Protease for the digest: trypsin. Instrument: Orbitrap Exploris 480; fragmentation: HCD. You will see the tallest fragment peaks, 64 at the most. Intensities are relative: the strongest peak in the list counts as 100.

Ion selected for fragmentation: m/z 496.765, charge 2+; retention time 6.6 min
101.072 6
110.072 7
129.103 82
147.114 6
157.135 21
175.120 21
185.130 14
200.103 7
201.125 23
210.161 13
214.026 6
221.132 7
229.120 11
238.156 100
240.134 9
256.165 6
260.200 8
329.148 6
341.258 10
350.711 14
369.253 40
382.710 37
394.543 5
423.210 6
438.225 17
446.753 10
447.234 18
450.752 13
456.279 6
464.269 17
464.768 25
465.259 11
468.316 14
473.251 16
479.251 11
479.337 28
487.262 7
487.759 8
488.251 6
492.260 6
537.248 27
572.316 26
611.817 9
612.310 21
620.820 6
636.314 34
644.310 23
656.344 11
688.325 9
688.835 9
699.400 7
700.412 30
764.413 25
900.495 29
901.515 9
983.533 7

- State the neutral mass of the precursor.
  991.515 Da; that is (m/z − 1.00728) times 2.

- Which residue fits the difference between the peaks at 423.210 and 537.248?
  The match is asparagine (N): gap 114.038, residue mass 114.043.

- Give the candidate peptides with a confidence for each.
  - VEKVNTM(+15.99)R (0.99)

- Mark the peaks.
  175.120 y1, 201.125 a2, 229.120 b2, 350.711 y6-CH4SO 2+, 382.710 y6 2+, 423.210 y3, 438.225 y7-H2O 2+, 447.234 y7 2+, 456.279 b4, 464.768 prec-CH4SO 2+, 473.251 y4-CH4SO, 487.759 prec-H2O 2+, 488.251 prec-NH3 2+, 537.248 y4, 572.316 y5-CH4SO, 636.314 y5, 700.412 y6-CH4SO, 764.413 y6

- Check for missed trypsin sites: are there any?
  1: after K3.

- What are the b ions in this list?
  b2 and b4.